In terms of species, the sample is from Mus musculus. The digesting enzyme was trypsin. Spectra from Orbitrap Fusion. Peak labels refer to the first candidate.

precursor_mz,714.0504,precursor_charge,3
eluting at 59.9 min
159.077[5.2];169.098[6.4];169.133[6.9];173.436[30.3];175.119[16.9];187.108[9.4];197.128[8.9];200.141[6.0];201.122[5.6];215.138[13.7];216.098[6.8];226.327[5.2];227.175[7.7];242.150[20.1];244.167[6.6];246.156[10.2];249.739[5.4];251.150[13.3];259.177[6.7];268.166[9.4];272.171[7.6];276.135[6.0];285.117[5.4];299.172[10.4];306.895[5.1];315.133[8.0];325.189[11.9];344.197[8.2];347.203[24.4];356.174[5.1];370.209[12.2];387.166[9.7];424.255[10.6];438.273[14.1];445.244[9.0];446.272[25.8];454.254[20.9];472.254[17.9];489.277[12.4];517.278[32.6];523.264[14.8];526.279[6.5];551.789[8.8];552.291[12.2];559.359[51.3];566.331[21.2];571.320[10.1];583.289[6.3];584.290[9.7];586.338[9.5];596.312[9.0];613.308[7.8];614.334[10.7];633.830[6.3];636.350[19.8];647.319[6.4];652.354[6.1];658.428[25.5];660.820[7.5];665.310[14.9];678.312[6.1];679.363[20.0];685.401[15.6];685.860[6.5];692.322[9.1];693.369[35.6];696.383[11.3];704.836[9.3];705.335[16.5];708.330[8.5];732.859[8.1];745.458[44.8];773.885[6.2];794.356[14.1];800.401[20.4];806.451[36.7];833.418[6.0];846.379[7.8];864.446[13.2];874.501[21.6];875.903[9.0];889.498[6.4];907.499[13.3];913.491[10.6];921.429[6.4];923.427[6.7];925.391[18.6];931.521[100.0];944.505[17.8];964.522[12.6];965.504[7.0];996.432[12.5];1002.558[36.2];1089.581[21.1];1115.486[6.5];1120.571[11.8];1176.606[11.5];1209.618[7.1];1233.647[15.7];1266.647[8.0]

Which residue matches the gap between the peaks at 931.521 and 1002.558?
The residue mass of alanine (A) is 71.037, which matches the gap of 71.037.

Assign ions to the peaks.
175.12: y1
246.16: y2
347.20: y3
446.27: y4
559.36: y5
658.43: y6
745.46: y7
874.50: y8
931.52: y9
1002.56: y10
1089.58: y11
1233.65: y13
251.15: b2
523.26: b5
636.35: b6
693.37: b7
806.45: b8
907.50: b9
454.25: b9^2
964.52: b10
526.28: b11^2
1209.62: b13
1266.65: b14
633.83: b14^2
889.50: b9-18
445.24: b9-18^2
517.28: b11-18^2
1120.57: b12-18
596.31: b13-18^2
732.86: b16-18^2
159.08: internal TG
169.10: internal SV-18
187.11: internal SV
197.13: internal LT-18
201.12: internal VT
215.14: internal LT
216.10: internal SQ
242.15: internal QI
299.17: internal QIG

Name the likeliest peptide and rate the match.
IHGSQIGLTGSSAGESVLVTAR
Estimated confidence: high